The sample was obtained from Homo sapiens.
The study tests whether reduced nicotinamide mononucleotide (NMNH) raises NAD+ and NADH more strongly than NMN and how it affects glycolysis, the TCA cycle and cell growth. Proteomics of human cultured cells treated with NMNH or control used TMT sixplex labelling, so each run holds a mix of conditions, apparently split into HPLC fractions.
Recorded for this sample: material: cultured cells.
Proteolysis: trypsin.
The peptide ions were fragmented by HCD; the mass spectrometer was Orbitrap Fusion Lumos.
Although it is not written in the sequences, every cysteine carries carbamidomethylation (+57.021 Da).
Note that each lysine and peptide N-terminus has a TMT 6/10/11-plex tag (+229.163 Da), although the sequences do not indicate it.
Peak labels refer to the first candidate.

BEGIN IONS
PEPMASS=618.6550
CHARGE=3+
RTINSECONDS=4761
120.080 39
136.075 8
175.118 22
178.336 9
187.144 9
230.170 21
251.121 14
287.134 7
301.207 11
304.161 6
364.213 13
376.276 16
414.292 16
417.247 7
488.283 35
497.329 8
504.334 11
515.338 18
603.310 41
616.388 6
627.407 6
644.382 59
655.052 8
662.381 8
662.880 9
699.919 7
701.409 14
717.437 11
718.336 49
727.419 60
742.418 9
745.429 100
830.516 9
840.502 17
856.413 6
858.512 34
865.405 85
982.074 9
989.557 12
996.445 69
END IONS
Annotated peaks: y1 = 175.118; y2 = 304.161; y3 = 417.247; y4 = 488.283; y5 = 603.310; y6 = 718.336; y7 = 865.405; y8 = 996.445; b1 = 301.207; b2 = 414.292; b3 = 515.338; b4 = 644.382; b5 = 745.429; b6 = 858.512; b7 = 989.557; y2-NH3 = 287.134; b3-H2O = 497.329; b5-H2O = 727.419; b6-H2O = 840.502; a4 = 616.388; a5 = 717.437; a6 = 830.516; immonium F = 120.080; whole tag = 230.170
Peptide call: ALTETIMFDDAIER [99%]
Formula: C78[13C]4H133N18[15N]O27S | Calculated monoisotopic mass: 1852.9444 Da | Precursor error: -0.6 ppm | Share of listed intensity explained: 82% | Backbone bonds with an ion: 13 of 13 | Neutral mass: 1852.943 Da